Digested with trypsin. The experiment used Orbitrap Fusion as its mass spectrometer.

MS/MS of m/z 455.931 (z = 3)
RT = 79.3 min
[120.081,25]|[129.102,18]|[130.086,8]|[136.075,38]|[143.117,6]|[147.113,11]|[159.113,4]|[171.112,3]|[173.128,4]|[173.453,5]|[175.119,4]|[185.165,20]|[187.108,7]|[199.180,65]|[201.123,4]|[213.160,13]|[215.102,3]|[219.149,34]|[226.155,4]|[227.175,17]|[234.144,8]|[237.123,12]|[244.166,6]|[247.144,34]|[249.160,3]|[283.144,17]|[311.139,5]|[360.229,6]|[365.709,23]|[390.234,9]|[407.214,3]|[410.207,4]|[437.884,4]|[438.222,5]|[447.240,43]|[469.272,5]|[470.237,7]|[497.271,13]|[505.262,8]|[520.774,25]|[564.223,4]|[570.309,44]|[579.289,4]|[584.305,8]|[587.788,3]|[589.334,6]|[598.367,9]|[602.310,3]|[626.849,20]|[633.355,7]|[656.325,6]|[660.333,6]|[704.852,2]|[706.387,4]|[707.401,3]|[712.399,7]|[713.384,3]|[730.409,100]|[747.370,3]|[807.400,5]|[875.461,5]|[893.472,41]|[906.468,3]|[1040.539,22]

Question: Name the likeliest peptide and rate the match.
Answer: IIVFYPKDGVSK, probability 99%

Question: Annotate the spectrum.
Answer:
| m/z | ion |
|---|---|
| 730.409 | y7 |
| 199.180 | a2 |
| 570.309 | y10²⁺ |
| 447.240 | y8²⁺ |
| 893.472 | y8 |
| 136.075 | imm. Y |
| 247.144 | internal VF |
| 219.149 | internal VF-CO |
| 120.081 | imm. F |
| 520.774 | y9²⁺ |
| 365.709 | y7²⁺ |
| 1040.539 | y9 |
| 626.849 | y11²⁺ |
| 185.165 | internal IV-CO |
| 129.102 | y1-H2O |
| 227.175 | b2 |
| 283.144 | internal FY-CO |
| 213.160 | internal IV |
| 497.271 | internal PKDGV |
| 147.113 | y1 |
| 390.234 | y4 |
| 130.086 | y1-NH3 |
| 505.262 | y5 |
| 234.144 | y2 |
| 584.305 | internal PKDGVS |
| 633.355 | y6 |
| 712.399 | y7-H2O |
| 187.108 | y4-NH3²⁺ |
| 360.229 | internal IVF |
| 875.461 | y8-H2O |
| 311.139 | internal FY |
| 226.155 | internal PK |
| 410.207 | internal VFY |
| 713.384 | y7-NH3 |

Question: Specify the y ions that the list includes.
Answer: y1, y2, y4, y5, y6, y7, y8, y9, y10 and y11.

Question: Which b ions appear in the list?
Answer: b2.

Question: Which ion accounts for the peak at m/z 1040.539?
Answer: Assignment for m/z 1040.539: y9, i.e. the last 9 residues (FYPKDGVSK), charge 1+.